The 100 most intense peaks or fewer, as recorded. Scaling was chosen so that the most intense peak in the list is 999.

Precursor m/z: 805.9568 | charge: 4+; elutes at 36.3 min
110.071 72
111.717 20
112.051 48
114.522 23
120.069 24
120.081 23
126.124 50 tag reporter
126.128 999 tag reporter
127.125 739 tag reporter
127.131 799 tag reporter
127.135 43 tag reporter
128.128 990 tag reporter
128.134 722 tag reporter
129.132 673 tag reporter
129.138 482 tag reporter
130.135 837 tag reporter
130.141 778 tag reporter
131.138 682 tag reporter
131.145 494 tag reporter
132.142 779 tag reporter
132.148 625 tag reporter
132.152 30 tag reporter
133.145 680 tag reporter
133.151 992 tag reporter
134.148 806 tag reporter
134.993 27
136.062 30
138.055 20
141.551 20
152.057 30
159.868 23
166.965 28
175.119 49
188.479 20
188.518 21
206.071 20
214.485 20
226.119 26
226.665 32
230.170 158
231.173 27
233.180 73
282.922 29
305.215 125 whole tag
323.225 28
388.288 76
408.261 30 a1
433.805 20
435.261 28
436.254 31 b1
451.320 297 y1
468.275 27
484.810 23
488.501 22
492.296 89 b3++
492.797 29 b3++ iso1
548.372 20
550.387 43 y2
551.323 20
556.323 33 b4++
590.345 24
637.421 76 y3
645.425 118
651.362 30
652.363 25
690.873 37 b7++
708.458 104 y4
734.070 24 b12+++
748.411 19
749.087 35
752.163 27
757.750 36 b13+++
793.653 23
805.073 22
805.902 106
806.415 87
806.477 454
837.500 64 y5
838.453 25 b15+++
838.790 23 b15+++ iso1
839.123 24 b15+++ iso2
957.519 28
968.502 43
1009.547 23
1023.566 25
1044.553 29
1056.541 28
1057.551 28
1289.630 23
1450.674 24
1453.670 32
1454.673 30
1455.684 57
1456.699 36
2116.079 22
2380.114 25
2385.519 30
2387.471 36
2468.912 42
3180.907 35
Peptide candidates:
#1 [+304.2071]-MK[+304.2071]DQGPDK[+304.2071]ENSGAIEASVK[+304.2071] [confident, 99%]
Modified residues: a TMTpro tag on the N-terminus, a TMTpro tag on K2, a TMTpro tag on K8 and a TMTpro tag on K19
Molecular formula: C114[13C]28H238N28[15N]8O44S
Theoretical neutral mass: 3219.7916 Da
Precursor error: +2.0 ppm
Explained intensity: 83%
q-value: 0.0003
Protein: Protein virilizer homolog (VIRMA, Q69YN4)
Species: Homo sapiens
Order not fixed by the main ion series: K2-D3, G5-D7, K8-G12

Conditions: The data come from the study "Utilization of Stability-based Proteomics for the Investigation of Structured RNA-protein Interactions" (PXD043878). The sample originates from Homo sapiens. The sample: strain: LNCaP; material: nuclear lysate. Digest: trypsin. Instrument used: Orbitrap Exploris 480. Fragmentation used: HCD.